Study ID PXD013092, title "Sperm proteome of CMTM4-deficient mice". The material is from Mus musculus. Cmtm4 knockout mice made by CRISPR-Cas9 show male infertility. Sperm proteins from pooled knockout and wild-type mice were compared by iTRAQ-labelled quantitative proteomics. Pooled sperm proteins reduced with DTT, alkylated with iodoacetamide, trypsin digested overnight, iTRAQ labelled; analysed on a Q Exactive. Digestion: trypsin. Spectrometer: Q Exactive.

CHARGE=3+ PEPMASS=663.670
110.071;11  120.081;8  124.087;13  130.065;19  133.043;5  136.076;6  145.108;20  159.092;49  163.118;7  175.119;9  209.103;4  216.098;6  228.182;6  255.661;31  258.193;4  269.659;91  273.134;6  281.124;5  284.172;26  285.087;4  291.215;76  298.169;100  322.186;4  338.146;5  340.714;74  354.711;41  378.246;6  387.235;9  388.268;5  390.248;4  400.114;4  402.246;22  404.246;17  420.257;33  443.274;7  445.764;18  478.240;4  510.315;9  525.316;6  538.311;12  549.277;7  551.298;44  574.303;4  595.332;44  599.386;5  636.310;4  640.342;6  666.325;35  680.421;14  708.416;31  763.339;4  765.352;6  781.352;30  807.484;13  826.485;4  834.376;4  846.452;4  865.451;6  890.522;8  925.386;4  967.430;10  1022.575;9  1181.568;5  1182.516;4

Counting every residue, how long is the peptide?
It has 14 residues.

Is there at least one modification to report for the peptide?
Yep: an iTRAQ 4-plex tag on the N-terminus and an iTRAQ 4-plex tag on K14.

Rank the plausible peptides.
[+144.1021]-IEHGIITNWDDMEK[+144.1021]
P(correct): 99%
Competing matches: none

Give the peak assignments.
110.071 H immonium, 145.108 whole tag, 159.092 W immonium, 258.193 b1, 291.215 y1, 387.235 b2, 402.246 y2-H2O, 404.246 b6^2+, 420.257 y2, 445.764 b7-H2O^2+, 551.298 y3, 666.325 y4, 763.339 y5-H2O, 781.352 y5, 807.484 b6, 890.522 b7-H2O, 967.430 y6, 1022.575 b8, 1182.516 y8

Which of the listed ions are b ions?
b1, b2, b6 and b8.

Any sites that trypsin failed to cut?
Zero.

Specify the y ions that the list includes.
y1, y2, y3, y4, y5, y6 and y8.